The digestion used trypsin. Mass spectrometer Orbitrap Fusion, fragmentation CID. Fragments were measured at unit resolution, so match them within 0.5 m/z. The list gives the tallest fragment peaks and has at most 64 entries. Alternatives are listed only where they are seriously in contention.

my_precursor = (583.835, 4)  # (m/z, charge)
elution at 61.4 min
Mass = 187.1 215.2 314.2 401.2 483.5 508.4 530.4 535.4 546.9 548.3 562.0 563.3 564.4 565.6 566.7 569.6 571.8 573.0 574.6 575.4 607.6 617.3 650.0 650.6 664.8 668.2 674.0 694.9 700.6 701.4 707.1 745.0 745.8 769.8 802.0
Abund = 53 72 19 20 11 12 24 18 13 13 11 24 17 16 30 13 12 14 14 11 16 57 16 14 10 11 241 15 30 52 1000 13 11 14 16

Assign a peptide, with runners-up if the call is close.
  TLVATKFQDDNKQLISEIIR (prob. 99%)

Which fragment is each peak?
401.2 y3 +IIR
530.4 y4 +E
674.0 y17^3
707.1 y18^3 +V
215.2 b2 +TL
187.1 a2

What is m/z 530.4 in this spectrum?
The annotation at m/z 530.4 is y4, which stands for the last 4 residues (EIIR), charge 1+.

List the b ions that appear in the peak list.
b2.

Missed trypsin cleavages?
2, namely after K6 and K12.

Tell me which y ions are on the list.
y3, y4, y17 and y18.